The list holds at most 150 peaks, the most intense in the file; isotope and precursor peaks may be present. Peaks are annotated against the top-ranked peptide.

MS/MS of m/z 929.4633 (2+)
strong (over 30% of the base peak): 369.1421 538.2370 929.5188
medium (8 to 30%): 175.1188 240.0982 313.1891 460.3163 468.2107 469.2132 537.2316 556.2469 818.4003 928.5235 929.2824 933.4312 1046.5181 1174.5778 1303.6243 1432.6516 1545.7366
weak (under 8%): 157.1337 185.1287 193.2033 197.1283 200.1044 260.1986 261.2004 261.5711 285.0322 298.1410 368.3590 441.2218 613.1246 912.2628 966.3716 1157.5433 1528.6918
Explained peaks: [(175.12, "y_1 +R"), (818.40, "y_6"), (933.43, "y_7 +D"), (1046.52, "y_8 +L"), (1174.58, "y_9 +Q"), (1303.62, "y_10 +E"), (1432.65, "y_11 +E"), (1545.74, "y_12 +L"), (185.13, "b_2 +IA"), (313.19, "b_3 +Q"), (1157.54, "y_9-NH3"), (1528.69, "y_12-NH3"), (157.13, "a_2")]
Rank 1: IAQLEEQLDNETK[+42.0106]ER
Confidence: 0.80
Competing matches: n/a
Neutral mass: 1856.912 Da

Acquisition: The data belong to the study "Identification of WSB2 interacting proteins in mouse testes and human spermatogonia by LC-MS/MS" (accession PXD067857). The study covers Homo sapiens and Mus musculus. Recorded for this sample: material: testis lysate; treatment: anti-WSB2 pull-down. The protease used was trypsin. Acquired on Orbitrap Fusion Lumos. Note that fragments of known charge are reported as if singly charged.